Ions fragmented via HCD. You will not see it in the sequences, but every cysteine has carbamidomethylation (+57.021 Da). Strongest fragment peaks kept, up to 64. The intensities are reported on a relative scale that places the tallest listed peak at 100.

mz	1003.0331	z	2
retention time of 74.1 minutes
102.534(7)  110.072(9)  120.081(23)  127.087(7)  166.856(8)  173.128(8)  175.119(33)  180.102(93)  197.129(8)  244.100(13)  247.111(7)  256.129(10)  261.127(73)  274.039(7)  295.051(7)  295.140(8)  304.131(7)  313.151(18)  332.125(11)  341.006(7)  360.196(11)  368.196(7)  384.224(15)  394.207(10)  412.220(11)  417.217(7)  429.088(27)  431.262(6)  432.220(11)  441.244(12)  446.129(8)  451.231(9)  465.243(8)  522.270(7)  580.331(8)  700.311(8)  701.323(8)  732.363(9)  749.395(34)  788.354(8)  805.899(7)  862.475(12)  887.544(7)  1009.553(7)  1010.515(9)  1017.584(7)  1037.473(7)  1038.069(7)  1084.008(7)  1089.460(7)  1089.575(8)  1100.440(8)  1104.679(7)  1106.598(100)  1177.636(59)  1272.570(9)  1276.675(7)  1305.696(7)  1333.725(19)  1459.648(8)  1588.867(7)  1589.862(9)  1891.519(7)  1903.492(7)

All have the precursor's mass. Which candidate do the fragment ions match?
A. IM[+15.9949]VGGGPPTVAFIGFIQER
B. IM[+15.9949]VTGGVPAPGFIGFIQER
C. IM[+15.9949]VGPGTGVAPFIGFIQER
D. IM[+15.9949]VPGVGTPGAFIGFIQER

Pick C, IM[+15.9949]VGPGTGVAPFIGFIQER. b and y ions with a match: 9 for A, 7 for B, 11 for C and 7 for D.

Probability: 0.99
Labelled peaks:
  120.081 immonium F
  175.119 y1
  197.129 b2-CH4SO
  247.111 internal M[+15.9949]V
  256.129 internal PGT
  261.127 b2
  304.131 internal M[+15.9949]VG
  313.151 internal GPGT
  360.196 b3
  412.220 internal PGTGV
  417.217 b4
  431.262 internal IGFI
  432.220 y3
  732.363 y6-NH3
  749.395 y6
  862.475 y7
  1009.553 y8
  1089.575 y9-NH3
  1106.598 y9
  1177.636 y10
  1333.725 y12